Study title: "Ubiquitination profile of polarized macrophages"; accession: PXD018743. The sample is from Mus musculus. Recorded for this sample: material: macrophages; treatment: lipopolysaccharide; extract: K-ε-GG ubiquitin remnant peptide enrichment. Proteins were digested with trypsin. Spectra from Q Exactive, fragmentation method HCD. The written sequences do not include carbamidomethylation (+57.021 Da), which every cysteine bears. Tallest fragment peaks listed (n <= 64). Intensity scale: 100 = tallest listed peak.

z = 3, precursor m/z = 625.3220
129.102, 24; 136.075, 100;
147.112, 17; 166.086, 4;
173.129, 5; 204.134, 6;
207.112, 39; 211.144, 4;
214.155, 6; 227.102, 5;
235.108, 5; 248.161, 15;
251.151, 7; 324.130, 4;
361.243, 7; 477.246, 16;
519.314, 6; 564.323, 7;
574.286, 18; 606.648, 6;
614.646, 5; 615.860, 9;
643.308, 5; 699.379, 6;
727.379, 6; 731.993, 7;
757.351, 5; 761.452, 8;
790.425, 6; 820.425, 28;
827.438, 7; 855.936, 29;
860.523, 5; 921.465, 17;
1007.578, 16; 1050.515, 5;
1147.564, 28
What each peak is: 147.112 y1 +K, 248.161 y2 +T, 361.243 y3 +L, 790.425 y7, 921.465 y8 +M, 1050.515 y9 +E, 1147.564 y10 +P, 574.286 y10++, 820.425 y13++ +K(+114.04)LH, 855.936 y14++ +A, 235.108 b2 +YA, 477.246 b3 +K(+114.04), 727.379 b5 +LH, 643.308 b10++, 757.351 b12++ +LD, 129.102 y1-H2O, 207.112 a2, 227.102 internal PE, 251.151 internal LH, 564.323 internal AK(+114.04)LH, 136.075 imm. Y
Possible peptides:
#1 YAK(+114.04)LHPEMSNLDLTK	secure
PTMs: a diglycine remnant of ubiquitin on K3; Formula: C82H132N22O26S; Monoisotopic mass: 1872.9404 Da; Precursor error: +2.0 ppm; Intensity explained: 79%; Bonds covered: 11 of 14; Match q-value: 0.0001; Protein match: Nucleolar transcription factor 1 (Ubtf, P25976); Protein positions: 130-144; Precursor neutral mass: 1872.944 Da